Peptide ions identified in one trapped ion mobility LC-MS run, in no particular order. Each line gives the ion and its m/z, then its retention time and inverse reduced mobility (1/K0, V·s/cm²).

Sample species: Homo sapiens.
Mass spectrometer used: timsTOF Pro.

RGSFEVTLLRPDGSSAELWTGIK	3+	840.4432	75.8	1.015
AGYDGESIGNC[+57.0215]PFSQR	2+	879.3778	46.6	1.069
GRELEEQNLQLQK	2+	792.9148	33.5	1.036
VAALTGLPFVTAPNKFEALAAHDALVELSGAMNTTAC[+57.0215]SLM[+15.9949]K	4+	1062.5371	105.9	1.079
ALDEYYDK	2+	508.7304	32.4	0.846
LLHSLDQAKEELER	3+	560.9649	44.2	0.867
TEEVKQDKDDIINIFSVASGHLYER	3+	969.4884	75.3	1.107
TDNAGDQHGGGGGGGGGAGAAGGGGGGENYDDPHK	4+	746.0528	18.6	1.015
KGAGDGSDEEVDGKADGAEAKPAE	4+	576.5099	22.2	0.885
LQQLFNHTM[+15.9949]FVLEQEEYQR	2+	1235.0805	65.9	1.300
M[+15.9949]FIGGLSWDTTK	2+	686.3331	65.1	0.981
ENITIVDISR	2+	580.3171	54.7	0.903
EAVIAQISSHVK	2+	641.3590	42.9	0.997
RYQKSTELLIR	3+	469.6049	25.8	0.804
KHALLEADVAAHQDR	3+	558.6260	23.8	0.865
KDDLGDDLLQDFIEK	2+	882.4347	84.6	1.111
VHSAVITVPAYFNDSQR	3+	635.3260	56.7	0.866
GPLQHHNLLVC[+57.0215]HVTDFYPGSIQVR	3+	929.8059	63.2	1.026
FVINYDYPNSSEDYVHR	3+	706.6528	57.9	0.937
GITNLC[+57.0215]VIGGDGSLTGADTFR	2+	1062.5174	76.9	1.178
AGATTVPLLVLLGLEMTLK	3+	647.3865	114.4	0.940
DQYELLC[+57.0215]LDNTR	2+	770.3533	65.2	1.035